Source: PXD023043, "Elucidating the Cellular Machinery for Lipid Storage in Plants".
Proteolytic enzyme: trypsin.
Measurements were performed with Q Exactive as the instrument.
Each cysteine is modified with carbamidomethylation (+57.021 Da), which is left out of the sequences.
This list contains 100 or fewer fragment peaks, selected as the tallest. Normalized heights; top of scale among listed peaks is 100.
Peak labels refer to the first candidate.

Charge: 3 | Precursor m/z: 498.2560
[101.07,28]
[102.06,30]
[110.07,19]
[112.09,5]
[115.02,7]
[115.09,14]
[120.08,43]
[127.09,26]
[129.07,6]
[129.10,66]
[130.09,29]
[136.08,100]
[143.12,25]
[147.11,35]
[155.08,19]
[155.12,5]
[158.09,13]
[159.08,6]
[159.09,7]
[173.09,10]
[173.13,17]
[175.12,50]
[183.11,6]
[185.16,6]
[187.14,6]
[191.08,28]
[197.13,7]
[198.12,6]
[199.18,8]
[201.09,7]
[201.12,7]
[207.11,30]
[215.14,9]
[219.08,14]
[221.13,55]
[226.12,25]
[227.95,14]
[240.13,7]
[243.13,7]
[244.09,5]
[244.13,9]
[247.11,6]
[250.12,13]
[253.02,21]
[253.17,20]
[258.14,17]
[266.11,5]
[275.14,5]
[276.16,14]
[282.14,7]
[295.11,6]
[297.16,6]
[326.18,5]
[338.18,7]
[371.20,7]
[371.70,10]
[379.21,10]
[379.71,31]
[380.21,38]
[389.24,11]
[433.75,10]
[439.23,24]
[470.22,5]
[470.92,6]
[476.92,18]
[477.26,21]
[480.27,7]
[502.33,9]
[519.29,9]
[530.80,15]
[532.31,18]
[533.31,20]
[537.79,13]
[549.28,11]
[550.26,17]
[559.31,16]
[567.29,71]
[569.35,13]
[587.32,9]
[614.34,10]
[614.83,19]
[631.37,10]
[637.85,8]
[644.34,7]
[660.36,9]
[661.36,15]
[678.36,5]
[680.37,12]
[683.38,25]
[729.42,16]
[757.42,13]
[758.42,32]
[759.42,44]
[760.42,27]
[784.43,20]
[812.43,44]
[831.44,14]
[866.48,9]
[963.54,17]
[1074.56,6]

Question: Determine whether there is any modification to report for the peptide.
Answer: Yes, specifically oxidation on M1.

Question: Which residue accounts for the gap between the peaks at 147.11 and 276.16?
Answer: Observed 129.05, residue mass 129.04, matched to glutamate (E).

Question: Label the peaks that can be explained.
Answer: [(147.11, "y1"), (276.16, "y2"), (389.24, "y3"), (502.33, "y4"), (631.37, "y5"), (760.42, "y6"), (831.44, "y7"), (480.27, "y8^2+"), (1074.56, "y9"), (537.79, "y9^2+"), (587.32, "y10^2+"), (637.85, "y11^2+"), (219.08, "b2"), (129.10, "y1-H2O"), (130.09, "y1-NH3"), (258.14, "y2-H2O"), (614.34, "y5-NH3"), (371.70, "y6-H2O^2+"), (155.08, "b2-CH4SO"), (470.22, "b5-CH4SO"), (191.08, "a2"), (476.92, "precursor-CH4SO^3+"), (102.06, "imm(E)"), (477.26, "precursor-CH4SO^3+ 13C")]

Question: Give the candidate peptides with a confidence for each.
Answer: M(+15.99)ATVDKAEELLEK (prob. 0.99)